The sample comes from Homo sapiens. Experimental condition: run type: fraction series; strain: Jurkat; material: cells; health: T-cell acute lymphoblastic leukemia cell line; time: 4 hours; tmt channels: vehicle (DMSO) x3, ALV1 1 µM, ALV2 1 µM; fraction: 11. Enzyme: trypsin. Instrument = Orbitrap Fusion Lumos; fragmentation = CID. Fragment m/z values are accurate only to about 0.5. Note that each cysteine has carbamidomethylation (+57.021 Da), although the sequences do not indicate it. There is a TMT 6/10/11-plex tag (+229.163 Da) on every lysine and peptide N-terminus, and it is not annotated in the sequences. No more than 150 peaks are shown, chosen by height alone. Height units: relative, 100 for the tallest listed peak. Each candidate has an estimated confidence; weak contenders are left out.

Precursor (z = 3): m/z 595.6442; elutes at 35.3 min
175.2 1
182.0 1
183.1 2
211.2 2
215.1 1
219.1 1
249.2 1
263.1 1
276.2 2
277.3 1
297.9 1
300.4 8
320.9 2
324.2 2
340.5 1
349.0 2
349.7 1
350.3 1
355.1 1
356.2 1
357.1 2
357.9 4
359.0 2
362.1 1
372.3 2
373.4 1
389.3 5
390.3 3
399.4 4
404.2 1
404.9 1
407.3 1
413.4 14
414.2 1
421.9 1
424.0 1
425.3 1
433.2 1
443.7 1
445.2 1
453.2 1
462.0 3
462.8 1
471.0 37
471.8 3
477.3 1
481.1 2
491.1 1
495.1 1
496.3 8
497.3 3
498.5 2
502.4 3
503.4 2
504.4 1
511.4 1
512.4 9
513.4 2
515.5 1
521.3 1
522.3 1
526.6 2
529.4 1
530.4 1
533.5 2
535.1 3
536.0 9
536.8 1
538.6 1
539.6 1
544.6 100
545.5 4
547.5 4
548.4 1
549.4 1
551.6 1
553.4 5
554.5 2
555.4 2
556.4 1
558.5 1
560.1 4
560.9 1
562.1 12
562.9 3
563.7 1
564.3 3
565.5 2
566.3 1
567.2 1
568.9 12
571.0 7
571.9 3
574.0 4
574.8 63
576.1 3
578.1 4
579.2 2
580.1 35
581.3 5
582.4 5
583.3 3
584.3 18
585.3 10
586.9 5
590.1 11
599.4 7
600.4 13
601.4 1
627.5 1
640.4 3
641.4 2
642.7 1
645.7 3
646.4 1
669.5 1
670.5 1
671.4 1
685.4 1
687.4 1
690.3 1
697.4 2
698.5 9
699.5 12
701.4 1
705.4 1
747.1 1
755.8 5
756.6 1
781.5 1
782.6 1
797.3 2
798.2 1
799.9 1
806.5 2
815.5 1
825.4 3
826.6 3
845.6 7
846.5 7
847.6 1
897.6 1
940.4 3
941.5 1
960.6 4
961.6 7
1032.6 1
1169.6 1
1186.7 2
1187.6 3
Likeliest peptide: EHGSGQDM(ox)VPILTR
ID confidence: 99%
Could also be: -
Modified residues: oxidation on M8
Calculated monoisotopic mass: 1783.9090 Da
Precursor error: +1.0 ppm
Matched intensity: 40%
Cleavages seen: 11 of 13
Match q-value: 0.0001
Source protein: DDB1- and CUL4-associated factor 1 (DCAF1, Q9Y4B6)
Matched peaks: 276.2 is y2 | 389.3 is y3 | 502.4 is y4 | 599.4 is y5 | 300.4 is y5^2 | 698.5 is y6 | 845.6 is y7 | 960.6 is y8 | 496.3 is b2 | 553.4 is b3 | 640.4 is b4 | 697.4 is b5 | 825.4 is b6 | 413.4 is b6^2 | 940.4 is b7 | 471.0 is b7^2 | 372.3 is y3-17 | 582.4 is y5-17 | 536.0 is y9-18^2 or b8-17^2 | 544.6 is b8^2 or y9^2 | 590.1 is parent-18^3 | 373.4 is y3-17 M+1 | 497.3 is b2 M+1 | 554.5 is b3 M+1 | 641.4 is b4 M+1 | 941.5 is b7 M+1